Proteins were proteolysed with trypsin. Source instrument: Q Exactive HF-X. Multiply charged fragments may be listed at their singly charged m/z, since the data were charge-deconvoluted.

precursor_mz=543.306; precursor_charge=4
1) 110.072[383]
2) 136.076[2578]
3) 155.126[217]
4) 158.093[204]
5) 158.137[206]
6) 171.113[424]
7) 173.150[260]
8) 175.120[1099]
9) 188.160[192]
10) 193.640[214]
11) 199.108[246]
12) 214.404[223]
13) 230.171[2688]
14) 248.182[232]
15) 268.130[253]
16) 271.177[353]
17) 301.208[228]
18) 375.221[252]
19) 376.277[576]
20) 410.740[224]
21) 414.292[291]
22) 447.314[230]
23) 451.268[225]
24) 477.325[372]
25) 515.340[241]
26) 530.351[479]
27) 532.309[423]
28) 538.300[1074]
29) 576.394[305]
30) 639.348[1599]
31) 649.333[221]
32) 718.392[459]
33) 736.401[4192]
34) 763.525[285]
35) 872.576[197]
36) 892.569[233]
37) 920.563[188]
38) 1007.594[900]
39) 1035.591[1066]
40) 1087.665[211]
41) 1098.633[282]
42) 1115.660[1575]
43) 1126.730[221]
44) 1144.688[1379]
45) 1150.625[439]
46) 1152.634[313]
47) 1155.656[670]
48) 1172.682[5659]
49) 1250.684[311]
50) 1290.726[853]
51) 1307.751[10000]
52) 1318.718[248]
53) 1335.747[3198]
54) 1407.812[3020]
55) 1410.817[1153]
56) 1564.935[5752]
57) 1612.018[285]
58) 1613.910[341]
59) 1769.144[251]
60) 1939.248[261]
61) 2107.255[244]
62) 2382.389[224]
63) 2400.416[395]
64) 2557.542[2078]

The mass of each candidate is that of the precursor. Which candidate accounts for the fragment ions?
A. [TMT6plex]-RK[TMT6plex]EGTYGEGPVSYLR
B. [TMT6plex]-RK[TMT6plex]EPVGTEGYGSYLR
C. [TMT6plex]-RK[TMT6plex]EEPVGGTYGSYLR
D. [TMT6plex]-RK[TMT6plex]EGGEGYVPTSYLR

Option D.

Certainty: high
Peak labels: 136.076 immonium Y, 158.093 y1-NH3, 175.120 y1, 193.640 b1^2, 230.171 tag ion, 271.177 y2-NH3, 451.268 y3, 538.300 y4, 639.348 y5, 718.392 y6-H2O, 736.401 y6, 872.576 b3, 1087.665 a6, 1098.633 b6-NH3, 1115.660 b6, 1144.688 a7, 1155.656 b7-NH3, 1172.682 b7, 1307.751 a8, 1318.718 b8-NH3, 1335.747 b8